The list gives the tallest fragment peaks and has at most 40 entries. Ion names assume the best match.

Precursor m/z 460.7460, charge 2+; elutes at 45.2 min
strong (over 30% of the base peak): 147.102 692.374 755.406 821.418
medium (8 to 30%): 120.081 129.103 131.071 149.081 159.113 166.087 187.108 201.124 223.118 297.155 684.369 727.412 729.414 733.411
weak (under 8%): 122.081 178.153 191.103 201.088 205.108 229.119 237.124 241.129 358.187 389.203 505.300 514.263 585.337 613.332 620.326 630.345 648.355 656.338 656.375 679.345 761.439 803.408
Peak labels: F immonium 120.08, y1 166.09, a2 201.12, b2 229.12, y2 237.12, b4 514.26, a5 585.34, b5 613.33, a6 656.38, b6 684.37, y6 692.37, a7 727.41, b7 755.41, y7-18 803.41, y7 821.42
First choice: VEERVAAF - near certain, 99%
Chemical formula: C41H65N11O13
Theoretical neutral mass: 919.4763 Da
Error: +1.2 ppm
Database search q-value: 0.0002
Protein: Nuclear pore complex protein Nup93 (NUP93, Q8N1F7)
Position in protein: 727-734
Species: Homo sapiens
Order not fixed by the main ion series: E3-R4

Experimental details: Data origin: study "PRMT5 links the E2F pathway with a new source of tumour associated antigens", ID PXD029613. Taxon: Homo sapiens. Sample details: strain: HCT116; material: colon cancer cells. No protease digestion was performed before the peptides were measured. Acquisition instrument: Orbitrap Fusion Lumos.